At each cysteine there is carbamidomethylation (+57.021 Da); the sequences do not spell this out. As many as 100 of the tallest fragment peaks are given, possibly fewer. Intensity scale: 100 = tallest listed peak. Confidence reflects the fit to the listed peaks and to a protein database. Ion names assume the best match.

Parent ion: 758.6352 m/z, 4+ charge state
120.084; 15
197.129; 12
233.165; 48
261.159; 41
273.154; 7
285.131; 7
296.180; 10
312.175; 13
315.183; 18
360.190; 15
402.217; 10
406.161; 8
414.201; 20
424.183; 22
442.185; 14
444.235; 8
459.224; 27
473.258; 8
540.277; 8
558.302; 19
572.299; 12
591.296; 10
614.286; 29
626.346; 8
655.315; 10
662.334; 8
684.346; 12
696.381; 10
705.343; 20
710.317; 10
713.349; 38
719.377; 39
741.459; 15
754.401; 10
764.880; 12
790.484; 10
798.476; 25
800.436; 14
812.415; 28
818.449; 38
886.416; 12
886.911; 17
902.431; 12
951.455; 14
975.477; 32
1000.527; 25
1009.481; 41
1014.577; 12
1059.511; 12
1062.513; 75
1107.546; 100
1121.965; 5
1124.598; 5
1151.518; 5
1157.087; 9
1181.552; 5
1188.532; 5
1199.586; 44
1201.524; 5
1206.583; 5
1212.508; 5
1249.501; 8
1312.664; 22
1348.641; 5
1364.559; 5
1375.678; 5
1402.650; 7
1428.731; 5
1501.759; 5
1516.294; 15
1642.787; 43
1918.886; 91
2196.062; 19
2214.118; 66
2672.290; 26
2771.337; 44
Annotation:
m/z 614.29: y5
m/z 713.35: y6
m/z 812.42: y7
m/z 975.48: y8
m/z 1062.51: y9
m/z 1199.59: y10
m/z 1312.66: y11
m/z 764.88: y13^2
m/z 1642.79: y14
m/z 886.42: y15^2
m/z 1918.89: y16
m/z 1009.48: y17^2
m/z 2214.12: y19
m/z 1107.55: y19^2
m/z 1157.09: y20^2
m/z 2672.29: y24
m/z 2771.34: y25
m/z 261.16: b2
m/z 719.38: b7
m/z 818.45: b8
m/z 1014.58: b10
m/z 1181.55: y10-H2O
m/z 591.30: y10-H2O^2
m/z 705.34: y12-H2O^2
m/z 2196.06: y19-H2O
m/z 800.44: b8-H2O
m/z 233.17: a2
m/z 197.13: int(VP)
m/z 886.91: y15^2 isotope
Interpretation: IFVGSSQVPVVFENTDLHSYVVMNHGR - confident
Formula: C136H207N37O40S | Monoisotopic mass: 3030.5022 Da | Mass error: +3.1 ppm | Share of listed intensity explained: 66% | Bond coverage: 16 of 26 | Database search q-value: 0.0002 | Protein match: Nidogen-1 (Nid1, P10493) | Protein's organism: Mus musculus | Precursor neutral mass: 3030.512 Da | Stretches of unproven order: I1-F2, G4-Q7, P9-V10, T15-D16, M23-R27

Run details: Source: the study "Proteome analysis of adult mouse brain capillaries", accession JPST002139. This sample is of Mus musculus origin. Sample details: time: adult. The digest was prepared with trypsin. The measurements were made on TripleTOF 5600.